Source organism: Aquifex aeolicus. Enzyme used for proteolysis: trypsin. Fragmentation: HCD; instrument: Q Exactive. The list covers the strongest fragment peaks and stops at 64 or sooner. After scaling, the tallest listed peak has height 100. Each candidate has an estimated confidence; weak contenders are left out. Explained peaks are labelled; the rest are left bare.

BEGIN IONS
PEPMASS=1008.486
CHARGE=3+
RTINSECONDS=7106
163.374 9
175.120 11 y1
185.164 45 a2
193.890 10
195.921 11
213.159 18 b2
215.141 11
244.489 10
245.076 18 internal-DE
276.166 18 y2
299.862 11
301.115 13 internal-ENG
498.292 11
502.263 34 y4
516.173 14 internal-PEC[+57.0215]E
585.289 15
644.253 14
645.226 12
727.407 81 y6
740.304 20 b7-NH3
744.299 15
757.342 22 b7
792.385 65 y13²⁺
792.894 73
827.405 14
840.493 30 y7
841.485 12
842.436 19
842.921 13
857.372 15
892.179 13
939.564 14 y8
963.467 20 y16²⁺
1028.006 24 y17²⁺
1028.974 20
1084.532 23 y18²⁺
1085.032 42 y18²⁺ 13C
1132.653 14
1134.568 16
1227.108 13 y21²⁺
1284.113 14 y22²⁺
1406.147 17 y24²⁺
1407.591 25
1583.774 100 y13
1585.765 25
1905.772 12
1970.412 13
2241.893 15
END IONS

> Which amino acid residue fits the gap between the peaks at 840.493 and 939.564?
Delta = 99.071; match: valine (V) (residue mass 99.068).

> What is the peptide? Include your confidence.
IVDENGEVLEENVPEC[+57.0215]EEVLPKPETR
Confidence in the match: almost certain, 99%

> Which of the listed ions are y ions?
y1, y2, y4, y6, y7, y8, y13, y16, y17, y18, y21, y22 and y24.

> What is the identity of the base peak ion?
The ion y13 gives the peak at m/z 1583.774; it corresponds to the last 13 residues (PECEEVLPKPETR), charge 1+.

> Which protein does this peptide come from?
Penicillin-binding protein 1A (mrcA, O66874), residues 560 to 585.